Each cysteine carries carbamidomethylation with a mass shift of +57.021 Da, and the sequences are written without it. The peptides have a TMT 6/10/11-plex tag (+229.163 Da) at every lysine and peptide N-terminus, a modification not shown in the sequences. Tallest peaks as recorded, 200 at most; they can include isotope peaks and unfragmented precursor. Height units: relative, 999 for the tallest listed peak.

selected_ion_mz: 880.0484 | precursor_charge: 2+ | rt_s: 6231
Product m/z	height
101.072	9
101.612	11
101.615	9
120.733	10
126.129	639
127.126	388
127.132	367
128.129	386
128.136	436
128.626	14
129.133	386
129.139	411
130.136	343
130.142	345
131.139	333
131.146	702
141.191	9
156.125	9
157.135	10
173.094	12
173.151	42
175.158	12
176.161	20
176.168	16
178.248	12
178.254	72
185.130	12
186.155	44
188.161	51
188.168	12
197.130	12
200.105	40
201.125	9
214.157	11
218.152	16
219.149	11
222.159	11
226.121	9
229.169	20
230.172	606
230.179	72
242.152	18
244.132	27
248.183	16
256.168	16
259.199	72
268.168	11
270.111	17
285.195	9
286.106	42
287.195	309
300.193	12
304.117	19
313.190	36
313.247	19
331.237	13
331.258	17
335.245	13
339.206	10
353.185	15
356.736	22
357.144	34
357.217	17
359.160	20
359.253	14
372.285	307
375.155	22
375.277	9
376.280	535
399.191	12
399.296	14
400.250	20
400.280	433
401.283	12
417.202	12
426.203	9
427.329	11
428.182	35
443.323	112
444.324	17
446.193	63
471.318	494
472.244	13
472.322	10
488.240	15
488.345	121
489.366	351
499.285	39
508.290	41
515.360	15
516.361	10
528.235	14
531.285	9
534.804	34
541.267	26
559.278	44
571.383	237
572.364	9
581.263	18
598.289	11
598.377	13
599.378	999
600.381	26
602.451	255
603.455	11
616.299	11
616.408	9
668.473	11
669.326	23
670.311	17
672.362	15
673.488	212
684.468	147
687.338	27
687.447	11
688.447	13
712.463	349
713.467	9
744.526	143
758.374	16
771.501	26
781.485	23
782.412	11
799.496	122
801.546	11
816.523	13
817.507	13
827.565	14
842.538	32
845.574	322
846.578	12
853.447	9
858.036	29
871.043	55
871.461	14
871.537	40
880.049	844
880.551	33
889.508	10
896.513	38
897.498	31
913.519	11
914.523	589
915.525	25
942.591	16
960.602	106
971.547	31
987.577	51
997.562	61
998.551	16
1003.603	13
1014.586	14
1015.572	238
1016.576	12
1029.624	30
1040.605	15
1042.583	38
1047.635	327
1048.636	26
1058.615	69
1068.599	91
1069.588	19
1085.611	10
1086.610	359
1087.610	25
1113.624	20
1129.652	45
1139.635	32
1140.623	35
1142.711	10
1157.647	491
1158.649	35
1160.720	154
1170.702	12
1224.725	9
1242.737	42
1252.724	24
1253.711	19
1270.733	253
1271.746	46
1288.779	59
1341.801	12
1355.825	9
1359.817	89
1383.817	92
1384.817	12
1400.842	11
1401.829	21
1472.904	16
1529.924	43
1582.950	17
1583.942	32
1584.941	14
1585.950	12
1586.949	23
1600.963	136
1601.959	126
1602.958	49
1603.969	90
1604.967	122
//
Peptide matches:
1. GLAQISDTAALLK [0.99]
Molecular formula: C73[13C]8H141N17[15N]2O23
Theoretical neutral mass: 1758.0657 Da
Error: +9.4 ppm
Bonds covered: 12 of 12
Taxon: Desulfitobacterium hafniense
Precursor neutral mass: 1758.082 Da
Identified fragments: Imm-Q 101.072, reporter 126.129, reporter 127.126, reporter 127.132, reporter 128.129, reporter 128.136, reporter 129.133, reporter 129.139, reporter 130.136, reporter 130.142, reporter 131.139, reporter 131.146, internal LA-28 157.135, internal TA 173.094, internal LA 185.130, internal AQ 200.105, internal IS 201.125, internal QI-28 214.157, internal TAA-18 226.121, cleaved tag 230.172, internal QI 242.152, internal TAA 244.132, internal AAL 256.168, a1 259.199, internal SDT-18 286.106, b1 287.195, internal SDT 304.117, internal LAQ 313.190, internal TAAL 357.217, internal DTAA 359.160, y1-17 359.253, a2 372.285, internal SDTA 375.155, y1 376.280, b2 400.280, b2 13C 401.283, internal ISDT 417.202, a3 443.323, a3 13C 444.324, b3 471.318, b3 13C 472.322, y2 489.366, a4 571.383, b4 599.378, b4 13C 600.381, y3 602.451, y3 13C 603.455, y4 673.488, a5 684.468, b5 712.463, b5 13C 713.467, y5 744.526, a6 771.501, b6-18 781.485, b6 799.496, y6-18 827.565, y6 845.574, y6 13C 846.578, prec-18^2 871.043, prec^2 880.049, prec^2 13C 880.551, b7-18 896.513, b7-17 897.498, b7 914.523, b7 13C 915.525, y7-18 942.591, y7 960.602, a8 987.577, b8-18 997.562, b8-17 998.551, b8 1015.572, b8 13C 1016.576, y8-18 1029.624, y8 1047.635, y8 13C 1048.636, a9 1058.615, b9-18 1068.599, b9-17 1069.588, b9 1086.610, b9 13C 1087.610, a10 1129.652, b10-18 1139.635, b10-17 1140.623, y9-18 1142.711, b10 1157.647, b10 13C 1158.649, y9 1160.720, a11 1242.737, b11-18 1252.724, b11-17 1253.711, b11 1270.733, b11 13C 1271.746, y10 1288.779, y11-18 1341.801, a12 1355.825, y11 1359.817, b12 1383.817, b12 13C 1384.817, y12 1472.904

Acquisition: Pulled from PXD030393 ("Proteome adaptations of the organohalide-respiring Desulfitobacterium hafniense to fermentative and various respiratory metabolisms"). Taxon: Desulfitobacterium hafniense DCB-2. The sample: strain: DCB-2; material: cells; extract: OFF-Gel peptide fraction; fraction: 07. Digestion was done with trypsin. MS2 spectra: HCD, acquired on Orbitrap Fusion Lumos.